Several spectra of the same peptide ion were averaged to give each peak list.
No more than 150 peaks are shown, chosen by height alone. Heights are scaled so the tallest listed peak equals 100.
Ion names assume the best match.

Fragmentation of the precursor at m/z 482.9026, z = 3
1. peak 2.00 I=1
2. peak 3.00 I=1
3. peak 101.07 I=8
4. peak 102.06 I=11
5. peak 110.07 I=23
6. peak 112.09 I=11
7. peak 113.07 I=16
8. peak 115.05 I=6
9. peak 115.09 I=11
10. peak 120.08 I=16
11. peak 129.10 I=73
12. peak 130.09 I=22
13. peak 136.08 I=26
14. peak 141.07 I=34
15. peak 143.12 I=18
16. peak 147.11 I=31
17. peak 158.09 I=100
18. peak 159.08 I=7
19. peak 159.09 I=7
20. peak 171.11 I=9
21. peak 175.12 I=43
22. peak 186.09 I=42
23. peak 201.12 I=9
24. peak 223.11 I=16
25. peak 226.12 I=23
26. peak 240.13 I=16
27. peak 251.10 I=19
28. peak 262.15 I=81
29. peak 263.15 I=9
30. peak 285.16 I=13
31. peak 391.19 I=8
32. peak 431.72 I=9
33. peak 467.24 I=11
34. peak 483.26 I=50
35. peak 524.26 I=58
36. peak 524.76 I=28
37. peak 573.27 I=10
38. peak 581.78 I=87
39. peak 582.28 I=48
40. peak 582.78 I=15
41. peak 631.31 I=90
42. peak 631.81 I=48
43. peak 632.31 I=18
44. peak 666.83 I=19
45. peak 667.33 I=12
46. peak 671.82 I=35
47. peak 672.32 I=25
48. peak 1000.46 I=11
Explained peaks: E immonium 102.06, R-NH3 immonium 112.09, int AS-H2O 141.07, int AV-CO 143.12, a2+ 158.09, int AS 159.08, a2+ iso1 159.09, int AV 171.11, y1+ 175.12, b2+ 186.09, y2+ 262.15, y2+ iso1 263.15, b3+ 285.16, y3+ 391.19, y7++ 431.72, y8++ 467.24, y9++ 524.26, y9++ iso1 524.76, y10-NH3++ 573.27, y10++ 581.78, y10++ iso1 582.28, y10++ iso2 582.78, y11++ 631.31, y11++ iso1 631.81, y11++ iso2 632.31, y12++ 666.83, y12++ iso1 667.33
Peptide matches:
* NAVDNASREVESR, probability 0.99
Molecular formula: C56H95N21O24
Calculated mass: 1445.6859 Da
Bonds covered: 9 of 12

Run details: The sample was obtained from Escherichia coli. The technique used to fragment the peptides was HCD.